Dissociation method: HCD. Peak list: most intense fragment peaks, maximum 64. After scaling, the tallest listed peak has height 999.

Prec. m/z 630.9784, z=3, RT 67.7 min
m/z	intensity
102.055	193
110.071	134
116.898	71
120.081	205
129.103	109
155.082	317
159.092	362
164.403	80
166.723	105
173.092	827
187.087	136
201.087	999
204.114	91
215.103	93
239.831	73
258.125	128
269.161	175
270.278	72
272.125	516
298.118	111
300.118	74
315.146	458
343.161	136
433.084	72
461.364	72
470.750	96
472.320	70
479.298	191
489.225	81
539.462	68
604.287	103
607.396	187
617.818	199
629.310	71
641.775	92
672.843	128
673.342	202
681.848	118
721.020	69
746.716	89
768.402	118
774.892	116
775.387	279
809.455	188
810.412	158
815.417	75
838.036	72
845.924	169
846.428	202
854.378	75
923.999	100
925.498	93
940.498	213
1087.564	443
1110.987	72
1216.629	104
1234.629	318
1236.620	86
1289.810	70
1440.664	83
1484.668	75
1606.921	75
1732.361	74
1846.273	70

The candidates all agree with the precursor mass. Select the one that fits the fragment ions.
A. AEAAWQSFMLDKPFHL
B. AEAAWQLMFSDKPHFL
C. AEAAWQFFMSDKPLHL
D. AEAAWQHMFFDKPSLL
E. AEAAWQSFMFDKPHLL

Answer: C
Matched ions (b and y): 10 for A, 9 for B, 16 for C, 9 for D and 11 for E.

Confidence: 0.99
Fragment matches: 201.087 b2, 173.092 a2, 272.125 b3, 315.146 int. WQ, 1087.564 y9, 159.092 immonium W, 1234.629 y10, 940.498 y8, 120.081 immonium F, 673.342 y11-NH3^2, 846.428 y14^2 iso1, 617.818 y10^2, 102.055 immonium E, 479.298 y4, 809.455 y7, 607.396 y5, 269.161 y2, 845.924 y14^2, 810.412 y13^2, 343.161 b4, 110.071 immonium H, 672.843 y11-H2O^2, 258.125 int. AW, 681.848 y11^2, 774.892 y12^2, 1216.629 y10-H2O, 470.750 y8^2